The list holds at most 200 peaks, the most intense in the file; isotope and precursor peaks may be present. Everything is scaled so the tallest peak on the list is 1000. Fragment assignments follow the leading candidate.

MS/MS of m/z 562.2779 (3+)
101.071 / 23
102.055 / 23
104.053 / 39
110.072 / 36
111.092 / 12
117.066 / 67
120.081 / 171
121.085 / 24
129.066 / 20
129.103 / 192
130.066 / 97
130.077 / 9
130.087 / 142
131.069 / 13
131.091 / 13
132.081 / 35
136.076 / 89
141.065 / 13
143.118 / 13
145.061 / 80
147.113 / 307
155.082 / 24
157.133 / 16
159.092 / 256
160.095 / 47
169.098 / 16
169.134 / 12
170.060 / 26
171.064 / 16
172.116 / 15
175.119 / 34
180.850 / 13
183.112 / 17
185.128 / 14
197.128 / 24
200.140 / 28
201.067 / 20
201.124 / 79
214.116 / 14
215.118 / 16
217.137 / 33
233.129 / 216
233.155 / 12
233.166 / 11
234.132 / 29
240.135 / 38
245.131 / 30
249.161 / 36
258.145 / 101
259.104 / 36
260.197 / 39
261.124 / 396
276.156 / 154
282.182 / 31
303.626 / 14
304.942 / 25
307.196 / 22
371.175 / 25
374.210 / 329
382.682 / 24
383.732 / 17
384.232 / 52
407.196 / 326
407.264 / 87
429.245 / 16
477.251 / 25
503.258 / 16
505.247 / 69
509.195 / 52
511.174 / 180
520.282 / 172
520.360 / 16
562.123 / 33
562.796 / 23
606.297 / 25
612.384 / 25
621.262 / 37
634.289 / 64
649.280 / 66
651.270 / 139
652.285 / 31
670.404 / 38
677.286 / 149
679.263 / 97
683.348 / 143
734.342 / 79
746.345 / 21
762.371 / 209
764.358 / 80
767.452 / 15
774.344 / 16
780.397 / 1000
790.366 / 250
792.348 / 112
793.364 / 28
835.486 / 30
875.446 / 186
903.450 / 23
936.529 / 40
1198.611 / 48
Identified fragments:
y1 147.113
y2 276.156
y3 407.196
y4 520.282
y5 683.348
y6 780.397
b2 145.061
b3 259.104
b5 511.174
b7 679.263
b8 792.348
y1-H2O 129.103
y1-NH3 130.087
y2-H2O 258.145
y2-NH3 2+ 130.066
y4-NH3 503.258
y13-NH3 2+ 762.371
b8-H2O 774.344
a2 117.066
a7 651.270
a8 764.358
int AL-CO 157.133
int PA 169.098
int AL 185.128
int IM-CO 217.137
int PY-CO 233.129
int IM 245.131
int PY 261.124
int PAL 282.182
int IPY 374.210
int PYIM 505.247
int PYIME 634.289
immonium E 102.055
immonium M 104.053
immonium Y 136.076
y1-NH3 iso1 131.091
int PY-CO iso1 234.132
Proposed sequence: SGNIDPALIPYIMEK with an aluminium ion in place of three protons (+23.958 Da) (unlocalised), probable, 90%
From protein: Acetate kinase (ackA, P37877)

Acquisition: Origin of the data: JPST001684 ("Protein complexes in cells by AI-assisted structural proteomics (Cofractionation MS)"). organism=Bacillus subtilis subsp. subtilis str. 168. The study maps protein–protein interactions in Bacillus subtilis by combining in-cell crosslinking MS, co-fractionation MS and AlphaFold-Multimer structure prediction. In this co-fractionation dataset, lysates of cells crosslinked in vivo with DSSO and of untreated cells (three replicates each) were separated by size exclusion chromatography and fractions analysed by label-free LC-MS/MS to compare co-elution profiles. Sample conditions: strain: 168. Proteins were cut into peptides with trypsin. The spectra were recorded on Q Exactive.